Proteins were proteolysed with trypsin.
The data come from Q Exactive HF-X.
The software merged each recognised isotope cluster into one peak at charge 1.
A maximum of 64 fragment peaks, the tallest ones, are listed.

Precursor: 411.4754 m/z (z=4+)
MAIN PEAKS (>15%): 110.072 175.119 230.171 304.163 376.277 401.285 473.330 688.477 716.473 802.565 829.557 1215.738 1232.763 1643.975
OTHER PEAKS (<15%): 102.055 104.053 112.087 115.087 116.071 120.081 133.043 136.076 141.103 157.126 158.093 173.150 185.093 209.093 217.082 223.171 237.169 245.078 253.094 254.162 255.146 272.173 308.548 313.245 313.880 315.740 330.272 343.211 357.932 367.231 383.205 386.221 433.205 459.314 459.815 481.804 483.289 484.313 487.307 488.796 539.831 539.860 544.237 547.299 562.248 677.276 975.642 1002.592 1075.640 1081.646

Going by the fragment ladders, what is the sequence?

The precursor, m/z 411.4754 with charge state 4+, has neutral mass 1641.872 Da.

Beginning at water plus a proton (19.018), read the y ions from the C-terminus:
y1 175.119: +156.101 = R
y2 304.163: +129.044 = E
y3 433.205: +129.042 = E
y4 562.248: +129.043 = E
y5 677.276: +115.028 = D
From the final y ion to the full peptide (MH+): 965.60 = residues left unassigned

b ions: N-terminus first, starting mass one proton (1.007):
b2 716.473: +715.466 = a mass that would fit E + K(+229.16), after taking off the terminal +229.16
b3 829.557: +113.084 = L/I
b5 1081.646: +252.089 = a mass that would fit D + H

The complement of y 677.276 lies 137.05 from b 829.557: H

These steps get as far as [715.466 Da]LHDEEER, leaving the gaps open. L stands for leucine or isoleucine, which have the same mass.

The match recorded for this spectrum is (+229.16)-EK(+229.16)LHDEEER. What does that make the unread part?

Gap 715.466 -> (+229.16)-EK(+229.16) (715.463)
Calculated mass 1641.873 Da; observed 1641.872 Da.

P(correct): 0.99
Fragment annotation: 230.17 [intact tag] | 110.07 [Imm-H] | 829.56 [b3] | 716.47 [b2] | 175.12 [y1] | 688.48 [a2] | 304.16 [y2] | 112.09 [Imm-R-NH3] | 677.28 [y5] | 158.09 [y1-NH3] | 102.06 [Imm-E] | 562.25 [y4] | 433.21 [y3] | 1081.65 [b5] | 544.24 [y4-H2O]